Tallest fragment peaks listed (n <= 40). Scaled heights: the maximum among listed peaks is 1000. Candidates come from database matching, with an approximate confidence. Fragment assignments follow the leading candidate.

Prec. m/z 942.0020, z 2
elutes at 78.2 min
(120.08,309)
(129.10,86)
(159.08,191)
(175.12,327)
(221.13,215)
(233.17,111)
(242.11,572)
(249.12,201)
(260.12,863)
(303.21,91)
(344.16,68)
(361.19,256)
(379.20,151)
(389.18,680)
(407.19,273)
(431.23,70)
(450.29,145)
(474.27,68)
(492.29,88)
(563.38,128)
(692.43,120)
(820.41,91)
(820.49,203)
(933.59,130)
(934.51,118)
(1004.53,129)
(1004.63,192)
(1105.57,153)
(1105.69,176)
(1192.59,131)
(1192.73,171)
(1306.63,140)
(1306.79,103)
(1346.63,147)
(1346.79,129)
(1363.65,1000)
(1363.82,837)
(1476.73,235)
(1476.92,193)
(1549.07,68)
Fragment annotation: 175.12: y1 | 303.21: y2 | 450.29: y3 | 159.08: b2 | 260.12: b3 | 407.19: b4 | 242.11: b3-18 | 389.18: b4-18 | 379.20: a4 | 120.08: immonium F
Top candidate: ASTFIGNSTAIQELFKR
Assignment confidence: 0.90
Modified residues: none; Molecular formula: C84H135N23O26; Share of listed intensity explained: 38%; Backbone bonds with an ion: 6 of 16; Species: Homo sapiens; Precursor neutral mass: 1881.989 Da; Residues the ladder does not order: A1-S2, I5-L14

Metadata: Sample origin: Homo sapiens. Sample details: clinical group: histologically normal; time: adult; material: frontal cortex; extract: basic reversed-phase peptide fractionation; method: basic reversed-phase fractionation, LTQ Orbitrap Elite; fraction: 23. MS2 fragmentation method: HCD.